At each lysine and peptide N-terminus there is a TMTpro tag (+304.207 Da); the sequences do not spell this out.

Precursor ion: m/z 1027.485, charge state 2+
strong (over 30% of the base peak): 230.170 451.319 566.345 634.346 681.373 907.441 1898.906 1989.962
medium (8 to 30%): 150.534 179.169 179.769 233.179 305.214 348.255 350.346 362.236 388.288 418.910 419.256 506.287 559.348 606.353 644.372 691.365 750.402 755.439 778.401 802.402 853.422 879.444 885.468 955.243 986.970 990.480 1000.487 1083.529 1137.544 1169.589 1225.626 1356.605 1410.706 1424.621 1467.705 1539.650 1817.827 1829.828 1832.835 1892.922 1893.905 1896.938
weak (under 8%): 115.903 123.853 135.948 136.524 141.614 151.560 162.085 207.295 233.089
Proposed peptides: {"NSQGSEM(ox)FGDDDK": "high, 99%"}
Mods: oxidation on M7
Calculated mass: 2052.9555 Da
Intensity explained: 44%
Bonds covered: 11 of 12
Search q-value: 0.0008
Species: Mus musculus
Assignments: [(305.214, "intact tag"), (419.256, "b1"), (451.319, "y1"), (506.287, "b2"), (566.345, "y2"), (606.353, "a3"), (634.346, "b3"), (681.373, "y3"), (691.365, "b4"), (750.402, "a5"), (778.401, "b5"), (853.422, "y5"), (879.444, "a6"), (907.441, "b6"), (990.480, "b7-CH4SO"), (1000.487, "y6"), (1083.529, "y7-CH4SO"), (1137.544, "b8-CH4SO"), (1424.621, "b11-CH4SO"), (1539.650, "b12-CH4SO")]

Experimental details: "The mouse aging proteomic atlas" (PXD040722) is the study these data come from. In terms of species, the sample is from Mus musculus. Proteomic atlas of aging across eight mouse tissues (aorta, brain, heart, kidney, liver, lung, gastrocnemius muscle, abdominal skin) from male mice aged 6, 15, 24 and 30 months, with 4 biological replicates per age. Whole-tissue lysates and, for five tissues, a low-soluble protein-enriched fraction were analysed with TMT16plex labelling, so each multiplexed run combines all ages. Sample conditions: strain: C57BL/6J; genotype: wild type; mixed in run: ages 6, 15, 24 and 30 months. Protein digestion was performed with trypsin. MS/MS acquired on Orbitrap Fusion Lumos.